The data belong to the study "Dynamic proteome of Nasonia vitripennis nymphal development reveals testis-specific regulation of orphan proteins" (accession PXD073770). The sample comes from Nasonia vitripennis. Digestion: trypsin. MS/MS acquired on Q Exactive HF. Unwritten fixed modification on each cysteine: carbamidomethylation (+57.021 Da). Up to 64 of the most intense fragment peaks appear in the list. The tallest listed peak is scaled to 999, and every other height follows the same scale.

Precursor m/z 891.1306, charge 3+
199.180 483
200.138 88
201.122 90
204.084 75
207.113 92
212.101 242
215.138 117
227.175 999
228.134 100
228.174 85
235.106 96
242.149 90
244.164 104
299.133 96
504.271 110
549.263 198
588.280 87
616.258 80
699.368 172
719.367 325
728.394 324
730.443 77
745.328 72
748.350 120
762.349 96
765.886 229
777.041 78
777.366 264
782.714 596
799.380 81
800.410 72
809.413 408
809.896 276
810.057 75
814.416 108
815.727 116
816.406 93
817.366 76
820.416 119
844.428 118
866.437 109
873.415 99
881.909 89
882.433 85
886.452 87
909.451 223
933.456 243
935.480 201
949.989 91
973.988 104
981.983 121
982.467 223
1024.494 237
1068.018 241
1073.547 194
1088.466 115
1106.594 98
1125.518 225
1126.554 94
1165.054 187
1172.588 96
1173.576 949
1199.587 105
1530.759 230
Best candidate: LLVPNSTESISPVNSSIGKEDSLER (confidence 0.90)
PTMs: none
Molecular formula: C113H191N31O43
Calculated monoisotopic mass: 2670.3712 Da
Matched intensity: 51%
Bonds covered: 11 of 24
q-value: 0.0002
Measured neutral mass: 2670.370 Da
Residues the ladder does not order: P4-N5, S9-I10, P12-I17, G18-K19, E20-D21, S22-R25
Matched peaks: a2+ = 199.180, int SI = 201.122, int PN = 212.101, b2+ = 227.175, int PNS = 299.133, y4+ = 504.271, y6+ = 748.350, y14++ = 765.886, y22+++ = 782.714, y15-H2O++ = 800.410, y15++ = 809.413, y17++ = 909.451, y8+ = 933.456, y18++ = 973.988, y19++ = 1024.494, y20++ = 1068.018, y22-NH3++ = 1165.054, y22++ = 1173.576, y14+ = 1530.759